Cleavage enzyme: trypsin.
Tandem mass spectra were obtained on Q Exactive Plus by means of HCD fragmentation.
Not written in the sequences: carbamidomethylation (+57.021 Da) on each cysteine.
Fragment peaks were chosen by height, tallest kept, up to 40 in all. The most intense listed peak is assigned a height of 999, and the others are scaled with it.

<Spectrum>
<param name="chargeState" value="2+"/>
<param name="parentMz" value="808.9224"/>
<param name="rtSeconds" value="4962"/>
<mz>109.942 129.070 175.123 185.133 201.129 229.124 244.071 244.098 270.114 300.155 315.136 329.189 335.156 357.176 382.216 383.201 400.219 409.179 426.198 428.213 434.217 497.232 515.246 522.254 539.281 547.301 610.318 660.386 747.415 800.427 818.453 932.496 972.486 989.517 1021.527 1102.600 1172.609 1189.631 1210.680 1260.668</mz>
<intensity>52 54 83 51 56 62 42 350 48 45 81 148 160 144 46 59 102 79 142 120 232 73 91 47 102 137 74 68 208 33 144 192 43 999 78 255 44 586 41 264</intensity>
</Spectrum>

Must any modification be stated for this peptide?
Nope.

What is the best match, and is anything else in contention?
* GADLASLGNASLIVCR	99%

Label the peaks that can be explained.
989.517 y9 | 1189.631 y11 | 1260.668 y12 | 1102.600 y10 | 434.217 y3 | 747.415 y6 | 932.496 y8 | 357.176 b4 | 818.453 y7 | 547.301 y4 | 428.213 b5 | 400.219 a5 | 515.246 b6 | 610.318 b7-18 | 497.232 b6-18 | 660.386 y5 | 300.155 int. ADL | 1172.609 y11-17 | 972.486 y9-17

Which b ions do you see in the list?
b4, b5 and b6.